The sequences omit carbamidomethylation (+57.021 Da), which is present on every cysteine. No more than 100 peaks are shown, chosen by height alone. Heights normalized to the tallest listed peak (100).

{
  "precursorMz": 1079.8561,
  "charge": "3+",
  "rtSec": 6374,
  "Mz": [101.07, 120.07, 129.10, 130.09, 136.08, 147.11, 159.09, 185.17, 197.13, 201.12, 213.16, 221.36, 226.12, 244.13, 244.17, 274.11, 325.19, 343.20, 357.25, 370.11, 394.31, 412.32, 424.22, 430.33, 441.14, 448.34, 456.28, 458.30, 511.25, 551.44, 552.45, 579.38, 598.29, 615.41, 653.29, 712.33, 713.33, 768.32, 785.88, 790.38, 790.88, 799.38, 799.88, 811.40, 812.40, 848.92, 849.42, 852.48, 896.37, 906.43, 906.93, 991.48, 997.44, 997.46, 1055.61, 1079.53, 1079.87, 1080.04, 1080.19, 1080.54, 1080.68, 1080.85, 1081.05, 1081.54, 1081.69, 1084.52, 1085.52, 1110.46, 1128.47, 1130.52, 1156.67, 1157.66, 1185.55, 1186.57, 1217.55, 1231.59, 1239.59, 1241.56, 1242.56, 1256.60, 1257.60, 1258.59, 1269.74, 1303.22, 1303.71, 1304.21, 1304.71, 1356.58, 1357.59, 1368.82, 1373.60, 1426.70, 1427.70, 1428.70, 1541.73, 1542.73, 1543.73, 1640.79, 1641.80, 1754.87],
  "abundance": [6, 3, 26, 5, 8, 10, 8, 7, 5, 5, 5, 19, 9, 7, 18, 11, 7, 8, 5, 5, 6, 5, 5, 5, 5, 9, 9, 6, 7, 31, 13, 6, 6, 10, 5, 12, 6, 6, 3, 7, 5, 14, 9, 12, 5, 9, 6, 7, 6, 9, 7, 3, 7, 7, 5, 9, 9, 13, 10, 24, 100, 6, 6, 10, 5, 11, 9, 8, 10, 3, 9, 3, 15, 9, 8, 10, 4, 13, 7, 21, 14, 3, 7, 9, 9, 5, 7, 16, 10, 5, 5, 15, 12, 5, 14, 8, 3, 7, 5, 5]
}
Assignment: SADLEHDQTMLDKLVDGLATSWVNSSNYK 99%
Mods: none; Cleavages seen: 19 of 28; Protein: CLIP-associating protein 1 (CLASP1, Q7Z460); Residues: 37-65; Taxon: Homo sapiens; Order taken from the database: S1-D3, L4-H6, T9-M10, K13-L14, G17-L18, S21-W22, N27-Y28
Labelled peaks:
  147.11 y1
  424.22 y3
  511.25 y4
  598.29 y5
  712.33 y6
  811.40 y7
  1084.52 y9
  1185.55 y10
  1256.60 y11
  1426.70 y13
  1541.73 y14
  1640.79 y15
  274.11 b3
  653.29 b6
  768.32 b7
  896.37 b8
  1128.47 b10
  1241.56 b11
  1356.58 b12
  799.38 b14^2
  848.92 b15^2
  906.43 b16^2
  991.48 b18^2
  129.10 y1-H2O
  130.09 y1-NH3
  1110.46 b10-H2O
  790.38 b14-H2O^2
  185.17 int LV-CO
  213.16 int LV
  244.13 int DK
  343.20 int GLAT
  456.28 int DKLV
  101.07 imm(Q)
  136.08 imm(Y)
  159.09 imm(W)
  713.33 y6 M+1
  790.88 b14-H2O^2 M+1
  799.88 b14^2 M+1
  812.40 y7 M+1
  849.42 b15^2 M+1
  906.93 b16^2 M+1
  1085.52 y9 M+1
  1186.57 y10 M+1
  1242.56 b11 M+1
  1257.60 y11 M+1
  1258.59 y11 M+2
  1357.59 b12 M+1
  1427.70 y13 M+1
  1428.70 y13 M+2
  1542.73 y14 M+1
  1543.73 y14 M+2
  1641.80 y15 M+1

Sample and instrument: Sample from Homo sapiens. Recorded for this sample: material: bladder tissue; method: LC-MS/MS, Q Exactive HF. The protease used was trypsin. MS2 fragmentation method: HCD.